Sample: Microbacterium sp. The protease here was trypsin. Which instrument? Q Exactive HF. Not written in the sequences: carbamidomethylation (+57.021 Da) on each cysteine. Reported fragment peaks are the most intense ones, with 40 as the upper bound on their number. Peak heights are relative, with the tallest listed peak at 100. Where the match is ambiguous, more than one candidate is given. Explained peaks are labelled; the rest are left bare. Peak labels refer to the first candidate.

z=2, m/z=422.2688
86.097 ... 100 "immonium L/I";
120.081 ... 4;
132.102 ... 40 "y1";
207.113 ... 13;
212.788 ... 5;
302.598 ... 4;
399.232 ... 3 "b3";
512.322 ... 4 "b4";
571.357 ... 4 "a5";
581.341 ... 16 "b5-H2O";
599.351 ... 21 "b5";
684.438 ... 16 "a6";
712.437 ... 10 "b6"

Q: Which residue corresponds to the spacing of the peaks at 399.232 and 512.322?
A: The residue mass of leucine or isoleucine (L/I) is 113.084, which matches the gap of 113.090.

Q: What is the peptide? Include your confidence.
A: LRELSLI
Estimated confidence: 0.90
Competing matches: LRELSLL [0.05]

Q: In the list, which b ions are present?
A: b3, b4, b5 and b6.

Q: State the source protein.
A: Glutaredoxin (NS220_05130, A0A147EZU3, Microbacterium testaceum), residues 79 to 85 (other genes whose proteins hold it: 6).

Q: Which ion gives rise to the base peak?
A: You are looking at immonium L/I at m/z 86.097, which corresponds to the immonium ion of leucine or isoleucine.